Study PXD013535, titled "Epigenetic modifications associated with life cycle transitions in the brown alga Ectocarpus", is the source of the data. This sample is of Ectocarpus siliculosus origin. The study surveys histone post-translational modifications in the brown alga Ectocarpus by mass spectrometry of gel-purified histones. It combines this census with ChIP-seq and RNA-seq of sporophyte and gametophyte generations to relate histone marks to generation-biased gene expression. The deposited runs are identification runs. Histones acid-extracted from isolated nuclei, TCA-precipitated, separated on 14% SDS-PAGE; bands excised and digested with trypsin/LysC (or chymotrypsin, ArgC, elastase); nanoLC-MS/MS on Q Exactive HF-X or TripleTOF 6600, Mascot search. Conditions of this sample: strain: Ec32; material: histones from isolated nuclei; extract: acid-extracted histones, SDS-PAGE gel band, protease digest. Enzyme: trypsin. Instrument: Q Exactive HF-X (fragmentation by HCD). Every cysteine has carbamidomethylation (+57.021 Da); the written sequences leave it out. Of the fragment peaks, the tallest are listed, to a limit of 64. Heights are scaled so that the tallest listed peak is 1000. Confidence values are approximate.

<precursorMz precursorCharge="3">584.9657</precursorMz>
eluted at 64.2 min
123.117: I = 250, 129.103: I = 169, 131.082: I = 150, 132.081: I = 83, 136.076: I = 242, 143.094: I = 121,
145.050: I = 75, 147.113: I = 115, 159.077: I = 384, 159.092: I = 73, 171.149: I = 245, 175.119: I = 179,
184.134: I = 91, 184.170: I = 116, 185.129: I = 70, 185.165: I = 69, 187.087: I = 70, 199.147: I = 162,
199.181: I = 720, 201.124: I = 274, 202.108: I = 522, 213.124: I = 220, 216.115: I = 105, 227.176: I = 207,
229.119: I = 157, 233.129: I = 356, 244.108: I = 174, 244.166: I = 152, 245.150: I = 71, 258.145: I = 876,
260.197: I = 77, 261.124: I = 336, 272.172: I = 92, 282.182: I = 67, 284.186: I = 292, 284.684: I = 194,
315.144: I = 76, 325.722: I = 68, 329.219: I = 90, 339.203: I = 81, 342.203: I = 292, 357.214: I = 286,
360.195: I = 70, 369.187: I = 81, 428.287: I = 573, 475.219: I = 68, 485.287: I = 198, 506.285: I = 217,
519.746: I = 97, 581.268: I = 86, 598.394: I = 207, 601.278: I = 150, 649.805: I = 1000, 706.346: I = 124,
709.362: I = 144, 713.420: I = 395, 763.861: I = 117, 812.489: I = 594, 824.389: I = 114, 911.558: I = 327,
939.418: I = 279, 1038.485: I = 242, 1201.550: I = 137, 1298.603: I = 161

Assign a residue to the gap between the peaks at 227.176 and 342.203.
Gap of 115.027 observed, consistent with residue mass 115.027 for aspartate (D).

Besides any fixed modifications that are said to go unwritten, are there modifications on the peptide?
None to report.

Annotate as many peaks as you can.
y(1) +R	175.119
y(4) +NYE	581.268
y(5) +K	709.362
y(6) +D	824.389
y(7) +D	939.418
y(8) +V	1038.485
y(8)++	519.746
y(9) +Y	1201.550
y(9)++	601.278
y(10) +P	1298.603
y(10)++	649.805
y(11)++ +L	706.346
y(12)++ +D	763.861
b(2) +LL	227.176
b(3) +D	342.203
a(2)	199.181
int. PYV	360.195
int. PYVD	475.219
imm Y	136.076

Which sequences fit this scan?
LLDLPYVDDKNYER
Posterior probability: 0.99
Likely also present: SAVVVDGLPALK (2+), giving y(1) 147.113, b(2) 159.077, b(3) 258.145, y(2) 260.197, b(4) 357.214, y(4) 428.287, y(6) 598.394, y(7) 713.420, y(8) 812.489, y(9) 911.558